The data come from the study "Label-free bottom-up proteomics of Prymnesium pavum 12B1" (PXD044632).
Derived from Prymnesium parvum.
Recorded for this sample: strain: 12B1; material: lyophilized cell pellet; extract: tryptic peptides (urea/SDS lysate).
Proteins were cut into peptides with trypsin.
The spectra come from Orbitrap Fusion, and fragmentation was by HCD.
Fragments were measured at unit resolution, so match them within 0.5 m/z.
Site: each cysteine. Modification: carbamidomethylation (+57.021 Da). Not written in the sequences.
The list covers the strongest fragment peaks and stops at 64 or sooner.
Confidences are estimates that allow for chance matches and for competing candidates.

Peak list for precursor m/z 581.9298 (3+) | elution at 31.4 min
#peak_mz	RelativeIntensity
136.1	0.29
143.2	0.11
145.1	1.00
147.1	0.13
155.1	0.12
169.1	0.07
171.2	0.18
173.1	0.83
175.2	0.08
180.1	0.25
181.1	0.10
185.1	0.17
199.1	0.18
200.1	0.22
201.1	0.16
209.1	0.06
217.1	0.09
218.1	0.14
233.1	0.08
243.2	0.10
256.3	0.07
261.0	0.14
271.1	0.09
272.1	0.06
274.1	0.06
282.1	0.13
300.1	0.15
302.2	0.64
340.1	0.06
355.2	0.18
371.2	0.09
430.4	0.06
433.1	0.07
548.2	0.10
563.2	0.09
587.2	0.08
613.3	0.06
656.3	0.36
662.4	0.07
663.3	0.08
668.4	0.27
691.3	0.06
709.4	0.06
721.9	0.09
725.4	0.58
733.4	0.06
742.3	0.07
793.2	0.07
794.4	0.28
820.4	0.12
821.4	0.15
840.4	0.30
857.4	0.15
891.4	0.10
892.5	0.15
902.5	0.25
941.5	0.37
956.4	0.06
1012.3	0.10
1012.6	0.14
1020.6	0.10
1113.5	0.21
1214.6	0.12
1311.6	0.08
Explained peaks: 147.1 -> y1 +K, 218.1 -> y2 +A, 355.2 -> y3 +H, 668.4 -> y6 +PSE, 725.4 -> y7 +G, 840.4 -> y8 +D, 941.5 -> y9 +T, 1012.6 -> y10 +A, 1113.5 -> y11 +T, 1214.6 -> y12 +T, 1311.6 -> y13 +P, 656.3 -> y13(2+), 721.9 -> y14(2+) +M, 173.1 -> b2 +TA, 302.2 -> b3 +E, 433.1 -> b4 +M, 217.1 -> b4(2+), 587.2 -> b12(2+), 200.1 -> y2-H2O, 155.1 -> b2-H2O, 613.3 -> b6-H2O, 145.1 -> a2, 274.1 -> a3
Possible peptides:
  TAEMPTTATDGPSEHAK [0.99]
PTMs: none
Molecular formula: C71H114N20O29S
Error: -6.0 ppm
Intensity explained: 56%
Backbone bonds with an ion: 14 of 16
Protein match: Ciliary microtubule inner protein 2A-C-like domain-containing protein (AB1Y20_002407, A0AB34JB08)
Species: Prymnesium parvum
Precursor neutral mass: 1742.768 Da
Residues whose order the peaks leave open: T1-A2, S13-E14